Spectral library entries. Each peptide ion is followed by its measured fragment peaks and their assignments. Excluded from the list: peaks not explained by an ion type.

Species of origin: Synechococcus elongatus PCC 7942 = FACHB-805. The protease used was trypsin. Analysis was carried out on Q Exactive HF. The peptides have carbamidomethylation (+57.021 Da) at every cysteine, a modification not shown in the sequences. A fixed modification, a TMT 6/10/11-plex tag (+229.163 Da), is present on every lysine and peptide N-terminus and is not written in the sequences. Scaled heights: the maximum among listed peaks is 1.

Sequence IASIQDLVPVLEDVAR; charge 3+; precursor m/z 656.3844
1. 112.087 <0.034> immonium R-NH3
2. 158.093 <0.056> y(1)-NH3
3. 169.134 <0.370> int VP-CO
4. 175.119 <0.296> y(1)
5. 183.113 <0.049> int SI-H2O
6. 197.129 <0.245> int VP
7. 201.123 <0.061> int SI
8. 229.130 <0.034> y(2)-NH3
9. 230.170 <0.199> cleaved tag
10. 243.134 <0.026> int LE
11. 244.093 <0.196> int QD
12. 246.156 <0.054> y(2)
13. 310.212 <0.064> int LVP
14. 315.259 <0.063> a(1)
15. 340.150 <0.023> int LED-H2O
16. 343.254 <0.152> b(1)
17. 345.224 <0.271> y(3)
18. 357.177 <0.046> int IQD
19. 358.161 <0.071> int LED
20. 414.291 <0.155> b(2)
21. 439.255 <0.038> int PVLE
22. 449.753 <0.030> y(8)++
23. 457.229 <0.031> int VLED
24. 460.251 <0.107> y(4)
25. 473.329 <0.036> a(3)
26. 483.313 <0.119> b(3)-H2O
27. 501.323 <0.482> b(3)
28. 554.282 <0.074> int PVLED
29. 586.412 <0.066> a(4)
30. 589.294 <0.092> y(5)
31. 596.397 <0.096> b(4)-H2O
32. 614.407 <0.339> b(4)
33. 702.378 <0.298> y(6)
34. 742.466 <0.087> b(5)
35. 801.446 <0.119> y(7)
36. 857.493 <1.000> b(6)
37. 881.474 <0.033> y(8)-NH3
38. 898.499 <0.856> y(8)
39. 942.583 <0.026> a(7)
40. 970.577 <0.160> b(7)
41. 997.568 <0.048> y(9)
42. 1069.646 <0.029> b(8)
ID confidence: confident

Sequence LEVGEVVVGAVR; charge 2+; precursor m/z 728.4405
1. 112.087 <0.109> immonium R-NH3
2. 158.093 <0.193> y(1)-NH3
3. 175.119 <0.830> y(1)
4. 228.134 <0.113> int VGA
5. 230.170 <1.000> cleaved tag
6. 257.161 <0.120> y(2)-NH3
7. 286.140 <0.090> int EVG
8. 315.259 <0.284> a(1)
9. 343.254 <0.375> b(1)
10. 402.246 <0.078> y(4)
11. 444.302 <0.114> a(2)
12. 472.297 <0.412> b(2)
13. 501.316 <0.066> y(5)
14. 571.366 <0.100> b(3)
15. 600.383 <0.057> y(6)
16. 628.385 <0.064> b(4)
17. 699.452 <0.113> y(7)
18. 757.430 <0.405> b(5)
19. 856.498 <0.394> b(6)
20. 885.516 <0.198> y(9)
21. 955.567 <0.220> b(7)
22. 984.584 <0.257> y(10)
23. 1111.657 <0.061> b(9)
24. 1113.627 <0.250> y(11)
ID confidence: confident

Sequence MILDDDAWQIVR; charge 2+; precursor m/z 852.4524
1. 112.087 <0.038> immonium R-NH3
2. 158.093 <0.081> y(1)-NH3
3. 159.092 <0.286> immonium W
4. 175.119 <0.346> y(1)
5. 230.170 <1.000> cleaved tag
6. 257.161 <0.042> y(2)-NH3
7. 333.216 <0.126> a(1)
8. 361.211 <0.271> b(1)
9. 446.300 <0.045> a(2)
10. 474.295 <0.120> b(2)
11. 587.379 <0.042> b(3)
12. 702.406 <0.069> b(4)
13. 772.447 <0.212> y(6)
14. 817.433 <0.051> b(5)
15. 887.474 <0.095> y(7)
16. 932.459 <0.126> b(6)
17. 1002.501 <0.069> y(8)
18. 1003.498 <0.170> b(7)
19. 1230.612 <0.046> y(10)
20. 1343.697 <0.041> y(11)
ID confidence: confident